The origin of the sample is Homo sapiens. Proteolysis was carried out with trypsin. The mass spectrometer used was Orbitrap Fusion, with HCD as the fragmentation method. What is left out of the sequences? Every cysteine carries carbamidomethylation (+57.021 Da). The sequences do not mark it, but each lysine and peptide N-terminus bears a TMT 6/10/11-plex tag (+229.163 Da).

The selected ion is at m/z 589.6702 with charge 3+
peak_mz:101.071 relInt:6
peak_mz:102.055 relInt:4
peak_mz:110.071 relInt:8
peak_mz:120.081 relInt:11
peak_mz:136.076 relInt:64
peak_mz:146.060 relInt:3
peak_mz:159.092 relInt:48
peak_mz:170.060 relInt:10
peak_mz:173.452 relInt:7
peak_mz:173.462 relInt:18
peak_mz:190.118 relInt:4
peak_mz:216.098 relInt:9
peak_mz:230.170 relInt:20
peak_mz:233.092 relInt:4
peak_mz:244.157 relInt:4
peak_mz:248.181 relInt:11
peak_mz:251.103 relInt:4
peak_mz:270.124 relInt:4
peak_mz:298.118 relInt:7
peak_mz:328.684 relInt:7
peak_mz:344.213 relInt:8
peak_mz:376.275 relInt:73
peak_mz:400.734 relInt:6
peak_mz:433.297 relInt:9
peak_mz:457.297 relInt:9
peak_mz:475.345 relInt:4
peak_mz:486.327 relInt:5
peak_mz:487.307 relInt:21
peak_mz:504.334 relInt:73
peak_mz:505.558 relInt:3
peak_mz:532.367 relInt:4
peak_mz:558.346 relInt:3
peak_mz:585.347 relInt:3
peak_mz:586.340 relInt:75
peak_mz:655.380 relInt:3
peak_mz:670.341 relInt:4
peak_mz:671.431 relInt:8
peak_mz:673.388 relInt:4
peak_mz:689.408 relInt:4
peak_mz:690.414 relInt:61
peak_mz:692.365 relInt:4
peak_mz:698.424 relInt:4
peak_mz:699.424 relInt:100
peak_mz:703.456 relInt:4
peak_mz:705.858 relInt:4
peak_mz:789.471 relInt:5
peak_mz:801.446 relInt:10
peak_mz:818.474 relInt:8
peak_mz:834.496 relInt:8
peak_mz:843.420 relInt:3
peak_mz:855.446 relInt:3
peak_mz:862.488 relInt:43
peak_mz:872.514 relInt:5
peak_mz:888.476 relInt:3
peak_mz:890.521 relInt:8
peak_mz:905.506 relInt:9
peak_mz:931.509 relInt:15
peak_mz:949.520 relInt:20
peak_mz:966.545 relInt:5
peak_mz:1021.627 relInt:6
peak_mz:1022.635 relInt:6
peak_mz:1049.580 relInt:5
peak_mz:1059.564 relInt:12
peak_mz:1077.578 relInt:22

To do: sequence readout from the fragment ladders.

Taking the precursor at m/z 589.6702 with its charge of 3+, we get a neutral mass of 1765.989 Da.

From a start of water plus a proton (19.018), the y ions read from the C-terminal end:
y1 376.275: +357.257 = K(+229.16)
y2 504.334: +128.059 = Q
y3 690.414: +186.080 = W
y4 818.474: +128.060 = Q
y5 905.506: +87.032 = S
The gap from the last y ion to the whole peptide (MH+) is 861.49, which corresponds to a stretch that the mass alone does not identify

Series: b; read from: N-terminus; start: a proton (1.007):
b1 344.213: +343.206 = N with the terminal +229.16
b2 457.297: +113.084 = L/I
b3 586.340: +129.043 = E
b4 699.424: +113.084 = L/I
b5 862.488: +163.064 = Y
b6 949.520: +87.032 = S
b7 1077.578: +128.058 = Q
Delta (MH+ - H2O - last b): 671.41 = a stretch that the mass alone does not identify

The match is the peptide NLELYSQWQK. Its calculated mass is 1765.977 Da. These steps cannot tell L from I.

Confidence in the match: 90%
Annotated peaks:
- imm Q, 101.071
- imm E, 102.055
- imm Y, 136.076
- imm W, 159.092
- internal-SQ, 216.098
- cleaved tag, 230.170
- internal-YS-H2O, 233.092
- y2-NH3 2+, 244.157
- internal-YS, 251.103
- b1, 344.213
- y1, 376.275
- b2, 457.297
- y2-H2O, 486.327
- y2-NH3, 487.307
- y2, 504.334
- a3, 558.346
- b3, 586.340
- a4, 671.431
- y3-NH3, 673.388
- y3, 690.414
- b4, 699.424
- y4-NH3, 801.446
- y4, 818.474
- a5, 834.496
- b5, 862.488
- y5-NH3, 888.476
- y5, 905.506
- b6-H2O, 931.509
- b6, 949.520
- a7, 1049.580
- b7-H2O, 1059.564
- b7, 1077.578